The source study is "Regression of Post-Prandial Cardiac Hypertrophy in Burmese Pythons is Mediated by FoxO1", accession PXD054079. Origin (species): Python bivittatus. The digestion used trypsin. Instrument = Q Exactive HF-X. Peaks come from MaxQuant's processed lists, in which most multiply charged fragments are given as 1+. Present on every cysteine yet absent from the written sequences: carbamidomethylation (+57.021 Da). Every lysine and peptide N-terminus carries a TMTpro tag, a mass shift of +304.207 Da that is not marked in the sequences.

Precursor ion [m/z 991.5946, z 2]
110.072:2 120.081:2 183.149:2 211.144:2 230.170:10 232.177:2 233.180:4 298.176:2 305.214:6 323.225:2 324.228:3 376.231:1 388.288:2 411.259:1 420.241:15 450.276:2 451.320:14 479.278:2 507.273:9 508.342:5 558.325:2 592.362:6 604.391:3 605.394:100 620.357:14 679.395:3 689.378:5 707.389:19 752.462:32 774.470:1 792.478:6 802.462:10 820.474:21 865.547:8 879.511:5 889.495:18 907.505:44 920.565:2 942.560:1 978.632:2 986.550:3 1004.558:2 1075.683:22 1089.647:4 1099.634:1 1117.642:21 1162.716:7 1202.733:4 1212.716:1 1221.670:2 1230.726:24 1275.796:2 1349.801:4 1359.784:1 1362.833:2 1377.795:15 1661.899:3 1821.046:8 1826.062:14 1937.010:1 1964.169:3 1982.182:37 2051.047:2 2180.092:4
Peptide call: DSLSLSPLLFPGK
P(correct): 0.99
Modifications: only the fixed ones | Formula: C80[13C]14H154N16[15N]4O25 | Theoretical neutral mass: 1981.1745 Da | Mass error: +0.1 ppm | Bond coverage: 12 of 12 | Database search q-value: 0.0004 | From protein: NHL repeat-containing protein 2 (NHLRC2, A0A9F2RAS9) | Position in protein: 212-224 | Protein's organism: Python bivittatus | Precursor neutral mass: 1981.175 Da
Interpreted peaks: 451.320 y1 | 508.342 y2 | 605.394 y3 | 752.462 y4 | 865.547 y5 | 978.632 y6 | 1075.683 y7 | 1162.716 y8 | 1275.796 y9 | 1362.833 y10 | 420.241 b1 | 507.273 b2 | 620.357 b3 | 707.389 b4 | 820.474 b5 | 907.505 b6 | 1004.558 b7 | 1117.642 b8 | 1230.726 b9 | 1377.795 b10 | 689.378 b4-H2O | 802.462 b5-H2O | 889.495 b6-H2O | 986.550 b7-H2O | 1099.634 b8-H2O | 1212.716 b9-H2O | 1359.784 b10-H2O | 479.278 a2 | 592.362 a3 | 679.395 a4 | 792.478 a5 | 879.511 a6 | 1089.647 a8 | 1202.733 a9 | 1349.801 a10 | 1982.182 parent | 183.149 int PL-CO | 211.144 int PL | 298.176 int LSP | 324.228 int PLL | 411.259 int LSPL | 120.081 F immonium | 305.214 whole tag